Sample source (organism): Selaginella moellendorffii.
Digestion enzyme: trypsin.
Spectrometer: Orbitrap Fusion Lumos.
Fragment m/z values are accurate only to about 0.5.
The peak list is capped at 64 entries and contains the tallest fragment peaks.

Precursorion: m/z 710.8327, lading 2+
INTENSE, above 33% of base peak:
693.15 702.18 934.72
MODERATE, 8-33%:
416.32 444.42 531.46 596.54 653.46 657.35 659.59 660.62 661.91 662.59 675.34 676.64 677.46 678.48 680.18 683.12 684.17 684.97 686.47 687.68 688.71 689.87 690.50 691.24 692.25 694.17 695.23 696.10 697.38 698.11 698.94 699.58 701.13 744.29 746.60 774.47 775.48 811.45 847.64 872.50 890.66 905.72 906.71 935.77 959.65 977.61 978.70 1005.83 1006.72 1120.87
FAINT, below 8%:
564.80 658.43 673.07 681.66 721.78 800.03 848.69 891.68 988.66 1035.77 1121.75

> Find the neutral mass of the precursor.
Subtract 1.00728 from the m/z and multiply the result by 2: 1419.651 Da.

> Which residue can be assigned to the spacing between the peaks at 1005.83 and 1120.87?
The residue matching the gap of 115.04 is aspartate (D), residue mass 115.03.

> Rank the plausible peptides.
DGGADASTSGASPVTK (firm, 99%)

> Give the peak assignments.
444.42 y4; 531.46 y5; 659.59 y7; 746.60 y8; 847.64 y9; 934.72 y10; 1005.83 y11; 1120.87 y12; 596.54 y13(2+); 653.46 y15(2+); 416.32 b5; 675.34 b8; 977.61 b12; 988.66 y11-NH3; 657.35 b8-H2O; 872.50 b11-H2O; 702.18 precursor-H2O(2+); 660.62 y7+i; 848.69 y9+i; 935.77 y10+i; 978.70 b12+i; 1006.72 y11+i; 1121.75 y12+i